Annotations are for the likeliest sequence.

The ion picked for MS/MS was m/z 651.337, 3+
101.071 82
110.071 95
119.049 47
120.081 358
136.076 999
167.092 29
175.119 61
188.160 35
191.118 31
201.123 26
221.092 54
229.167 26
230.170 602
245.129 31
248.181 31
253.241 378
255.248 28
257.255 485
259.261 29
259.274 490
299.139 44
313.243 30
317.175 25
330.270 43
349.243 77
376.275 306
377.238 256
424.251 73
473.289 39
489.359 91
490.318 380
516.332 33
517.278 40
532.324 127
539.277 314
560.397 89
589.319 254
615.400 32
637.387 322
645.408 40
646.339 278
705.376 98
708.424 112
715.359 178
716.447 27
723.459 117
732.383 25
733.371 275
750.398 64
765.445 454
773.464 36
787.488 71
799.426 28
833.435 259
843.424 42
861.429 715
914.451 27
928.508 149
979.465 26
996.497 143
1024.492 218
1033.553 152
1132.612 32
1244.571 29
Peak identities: 101.071 -> imm. Q, 120.081 -> imm. F, 136.076 -> imm. Y, 221.092 -> internal YG, 230.170 -> whole tag, 349.243 -> a1+, 376.275 -> y1+, 377.238 -> b1+, 473.289 -> y2-NH3+, 490.318 -> y2+, 589.319 -> b3+, 637.387 -> y3+, 646.339 -> b4+, 705.376 -> a5+, 708.424 -> y4+, 715.359 -> b5-H2O+, 733.371 -> b5+, 765.445 -> y5+, 833.435 -> a6+, 843.424 -> b6-H2O+, 861.429 -> b6+, 928.508 -> y6+, 996.497 -> a7+, 1024.492 -> b7+, 1244.571 -> b9+
Proposed sequence: (tmt)-FPDGSQYYGAFNK(tmt)
Match confidence: 99%
PTMs: a TMT 6/10/11-plex tag on the N-terminus and a TMT 6/10/11-plex tag on K13
Residues the ladder does not order: P2-D3
Probable co-eluting peptide: (tmt)-GHDLFDTEGK(tmt)GNVQLPFIR/4 at m/z 651.11, with 175.119 -> y1+, 424.251 -> b2+, 532.324 -> y4+, 539.277 -> b3+, 645.408 -> y5+, 773.464 -> y6+, 799.426 -> b5+, 914.451 -> b6+

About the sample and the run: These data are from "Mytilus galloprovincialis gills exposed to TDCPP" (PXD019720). Sample from Mytilus galloprovincialis. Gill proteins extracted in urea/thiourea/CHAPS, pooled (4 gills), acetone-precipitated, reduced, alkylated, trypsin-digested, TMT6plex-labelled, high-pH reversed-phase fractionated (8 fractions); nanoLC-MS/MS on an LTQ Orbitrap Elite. Experimental condition: run type: fraction series; material: gills; mixed conditions: control, solvent control (acetone) and TDCPP 10 µg/L at 7 and 28 days; extract: high pH reversed-phase peptide fraction; fraction: fraction 6. The proteins were cleaved with trypsin. Instrument used: LTQ Orbitrap Elite.